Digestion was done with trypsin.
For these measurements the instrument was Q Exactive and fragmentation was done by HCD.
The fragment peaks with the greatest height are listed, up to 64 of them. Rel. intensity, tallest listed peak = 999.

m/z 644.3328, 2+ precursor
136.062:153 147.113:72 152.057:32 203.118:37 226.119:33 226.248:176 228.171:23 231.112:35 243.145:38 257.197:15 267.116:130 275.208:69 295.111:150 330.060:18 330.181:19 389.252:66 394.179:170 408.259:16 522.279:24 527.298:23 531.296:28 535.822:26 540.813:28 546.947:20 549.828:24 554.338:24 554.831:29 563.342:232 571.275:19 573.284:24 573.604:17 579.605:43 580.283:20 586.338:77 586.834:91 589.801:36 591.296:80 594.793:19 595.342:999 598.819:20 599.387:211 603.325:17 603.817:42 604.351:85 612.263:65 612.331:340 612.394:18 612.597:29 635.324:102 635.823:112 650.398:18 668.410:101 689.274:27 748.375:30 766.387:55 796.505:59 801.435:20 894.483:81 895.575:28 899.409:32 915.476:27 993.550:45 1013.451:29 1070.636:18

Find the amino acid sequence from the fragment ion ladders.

The uncharged mass of the precursor at m/z 644.3328 (2+) is 1286.651 Da.

y series, reading in from the C-terminus, initial value water plus a proton (19.018):
y1 147.113: +128.095 = K
y2 275.208: +128.095 = K
y3 389.252: +114.044 = N
y5 599.387: +210.135 = a gap consistent with L/I + P
y6 766.387: +167.000 = S(+79.97)
y7 894.483: +128.096 = K
y8 993.550: +99.067 = V
From the last y ion to the intact peptide (MH+): 294.11 = a gap consistent with F + M(+15.99), or M + Y

b fragments, read from the N-terminus, starting with one proton (1.007):
b2 295.111: +294.104 = a gap consistent with F + M(+15.99), or M + Y
b3 394.179: +99.068 = V
b4 522.279: +128.100 = K
b5 689.274: +166.995 = S(+79.97)
b7 899.409: +210.135 = a gap consistent with L/I + P
b8 1013.451: +114.042 = N
Step from the final b ion to the whole peptide (MH+ - H2O): 256.20 = a gap consistent with K + K

From these steps alone: [gap 294.104]VKS(ph)[gap 210.135]NKK.

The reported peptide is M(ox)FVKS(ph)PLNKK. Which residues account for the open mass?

294.104 = M(ox)F (calculated 294.104)
210.135 = PL (calculated 210.137)
Its calculated mass is 1286.646 Da, and the precursor gives 1286.651.

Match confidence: 99%
Matched peaks:
147.113: y1
228.171: internal VK
231.112: b2-64
243.145: internal NK
257.197: y2-18
267.116: a2
275.208: y2
295.111: b2
330.181: b3-64
389.252: y3
394.179: b3
522.279: b4
571.275: b9^2
591.296: b5-98
595.342: p-98^2
599.387: y5
612.331: p-64^2
635.324: p-18^2
635.823: p-17^2
668.410: y6-98
689.274: b5
748.375: y6-18
766.387: y6
796.505: y7-98
801.435: b7-98
894.483: y7
895.575: y8-98
899.409: b7
915.476: b8-98
993.550: y8
1013.451: b8